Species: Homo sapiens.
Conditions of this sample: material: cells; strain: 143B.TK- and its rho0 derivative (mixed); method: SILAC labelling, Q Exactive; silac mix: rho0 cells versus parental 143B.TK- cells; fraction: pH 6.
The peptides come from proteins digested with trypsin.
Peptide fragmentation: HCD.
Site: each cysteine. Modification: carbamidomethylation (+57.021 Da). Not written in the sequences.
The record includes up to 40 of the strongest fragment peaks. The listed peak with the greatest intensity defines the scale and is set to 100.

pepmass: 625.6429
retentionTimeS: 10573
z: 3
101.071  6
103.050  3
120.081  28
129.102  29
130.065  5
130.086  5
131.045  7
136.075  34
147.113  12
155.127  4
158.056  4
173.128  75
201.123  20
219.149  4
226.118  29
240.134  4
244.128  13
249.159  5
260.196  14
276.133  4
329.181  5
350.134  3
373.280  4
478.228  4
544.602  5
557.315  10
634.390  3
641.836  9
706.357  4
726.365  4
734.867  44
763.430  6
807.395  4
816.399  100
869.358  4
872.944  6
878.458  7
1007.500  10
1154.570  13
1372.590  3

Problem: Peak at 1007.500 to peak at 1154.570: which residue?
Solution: The gap is 147.070, which matches phenylalanine (F), residue mass 147.068.

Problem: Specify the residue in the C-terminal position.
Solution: That is lysine (K).

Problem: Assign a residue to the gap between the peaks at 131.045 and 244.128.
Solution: The peaks are 113.083 apart, matching leucine or isoleucine (L/I) with residue mass 113.084.

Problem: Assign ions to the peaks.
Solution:
mz,ion
816.399,y13++
734.867,y12++
136.075,imm(Y)
226.118,b2-H2O+
129.102,y1-H2O+
120.081,imm(F)
260.196,y2+
244.128,b2+
1154.570,y9+
147.113,y1+
1007.500,y8+
641.836,y10++
131.045,b1+
878.458,y7+
872.944,y14++
763.430,y6+
544.602,y13+++
130.086,y1-NH3+
807.395,y13-H2O++
478.228,int(YGEK)
706.357,y11++
373.280,y3+
350.134,int(YGE)
634.390,y5+
103.050,a1+

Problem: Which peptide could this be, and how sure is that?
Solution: (+43.01)-SIYGEKFEDENFILK
Match confidence: 99%